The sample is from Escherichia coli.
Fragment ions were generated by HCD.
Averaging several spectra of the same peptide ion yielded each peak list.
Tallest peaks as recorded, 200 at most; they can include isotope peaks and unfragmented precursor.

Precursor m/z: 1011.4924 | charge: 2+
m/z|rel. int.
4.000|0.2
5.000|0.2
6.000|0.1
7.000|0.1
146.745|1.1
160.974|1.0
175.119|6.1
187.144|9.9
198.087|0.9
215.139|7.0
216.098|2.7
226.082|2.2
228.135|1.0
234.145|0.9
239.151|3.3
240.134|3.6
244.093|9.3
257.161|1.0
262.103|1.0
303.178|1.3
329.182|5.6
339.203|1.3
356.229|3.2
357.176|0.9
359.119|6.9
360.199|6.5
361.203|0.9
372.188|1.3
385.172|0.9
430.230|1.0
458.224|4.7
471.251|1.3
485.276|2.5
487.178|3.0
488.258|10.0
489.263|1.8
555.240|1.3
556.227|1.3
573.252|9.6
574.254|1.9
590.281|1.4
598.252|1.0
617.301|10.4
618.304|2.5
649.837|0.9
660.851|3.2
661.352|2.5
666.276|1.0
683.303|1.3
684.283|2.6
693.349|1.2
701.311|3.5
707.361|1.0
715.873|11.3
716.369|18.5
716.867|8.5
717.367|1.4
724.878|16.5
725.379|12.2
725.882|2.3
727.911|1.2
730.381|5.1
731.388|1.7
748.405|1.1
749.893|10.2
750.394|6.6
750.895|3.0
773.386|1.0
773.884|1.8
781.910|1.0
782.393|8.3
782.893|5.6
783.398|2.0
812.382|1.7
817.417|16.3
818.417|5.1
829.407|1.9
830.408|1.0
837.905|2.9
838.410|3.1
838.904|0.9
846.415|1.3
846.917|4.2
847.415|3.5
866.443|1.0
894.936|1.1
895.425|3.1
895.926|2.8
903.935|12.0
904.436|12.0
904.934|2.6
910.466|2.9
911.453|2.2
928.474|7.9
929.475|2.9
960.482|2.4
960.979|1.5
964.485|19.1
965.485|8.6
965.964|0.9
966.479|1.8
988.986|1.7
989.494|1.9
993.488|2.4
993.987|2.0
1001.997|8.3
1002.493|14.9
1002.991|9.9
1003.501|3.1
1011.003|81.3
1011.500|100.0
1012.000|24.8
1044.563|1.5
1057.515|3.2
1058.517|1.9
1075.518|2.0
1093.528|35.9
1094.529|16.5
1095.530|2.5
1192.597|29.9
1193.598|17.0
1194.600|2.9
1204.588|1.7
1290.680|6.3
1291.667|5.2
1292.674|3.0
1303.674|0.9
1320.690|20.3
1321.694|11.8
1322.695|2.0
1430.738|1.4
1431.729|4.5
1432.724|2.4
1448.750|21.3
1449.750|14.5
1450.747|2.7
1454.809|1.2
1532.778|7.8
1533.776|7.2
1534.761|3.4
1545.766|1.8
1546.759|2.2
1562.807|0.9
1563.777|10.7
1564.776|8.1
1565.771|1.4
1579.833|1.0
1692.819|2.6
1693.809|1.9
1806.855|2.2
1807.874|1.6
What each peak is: 175.119 [y1], 303.178 [y2], 360.199 [y3], 488.258 [y4], 617.301 [y5], 730.381 [y6], 817.417 [y7], 964.485 [y8], 1093.528 [y9], 1192.597 [y10], 1320.690 [y11], 660.851 [y11(2+)], 1448.750 [y12], 724.878 [y12(2+)], 1563.777 [y13], 782.393 [y13(2+)], 1692.819 [y14], 846.917 [y14(2+)], 215.139 [b2], 1075.518 [y9-H2O], 1303.674 [y11-NH3], 1430.738 [y12-H2O], 1431.729 [y12-NH3], 715.873 [y12-H2O(2+)], 716.369 [y12-NH3(2+)], 1545.766 [y13-H2O], 1546.759 [y13-NH3], 773.386 [y13-H2O(2+)], 773.884 [y13-NH3(2+)], 837.905 [y14-H2O(2+)], 895.425 [y15-H2O(2+)], 556.227 [b5-H2O], 684.283 [b6-H2O], 812.382 [b7-H2O], 911.453 [b8-H2O], 187.144 [a2], 1002.493 [prec-H2O(2+)], 1011.500 [prec(2+)], 216.098 [internal N[Deamidated]Q-CO], 244.093 [internal N[Deamidated]Q], 257.161 [internal QK], 356.229 [internal QKV], 372.188 [internal N[Deamidated]QK], 458.224 [internal SIEQ], 471.251 [internal N[Deamidated]QKV], 485.276 [internal QKVE], 361.203 [y3+i], 489.263 [y4+i], 618.304 [y5+i], 661.352 [y11(2+)+i], 716.867 [y12-NH3(2+)+i], 717.367 [y12-NH3(2+)+2i], 725.379 [y12(2+)+i], 725.882 [y12(2+)+2i], 731.388 [y6+i], 782.893 [y13(2+)+i], 783.398 [y13(2+)+2i], 818.417 [y7+i], 838.410 [y14-H2O(2+)+i], 838.904 [y14-H2O(2+)+2i], 847.415 [y14(2+)+i], 895.926 [y15-H2O(2+)+i], 965.485 [y8+i], 966.479 [y8+2i], 1002.991 [prec-H2O(2+)+i], 1003.501 [prec-H2O(2+)+2i], 1012.000 [prec(2+)+i], 1094.529 [y9+i], 1095.530 [y9+2i], 1193.598 [y10+i], 1194.600 [y10+2i], 1321.694 [y11+i], 1322.695 [y11+2i], 1432.724 [y12-NH3+i], 1449.750 [y12+i], 1450.747 [y12+2i], 1564.776 [y13+i], 1565.771 [y13+2i], 1693.809 [y14+i]
Hits:
1) TLN[Deamidated]EN[Deamidated]QKVEFSIEQGQR, 0.99
Bonds covered: 15 of 16 | Protein's organism: Escherichia coli | Stretches of unproven order: T1-L2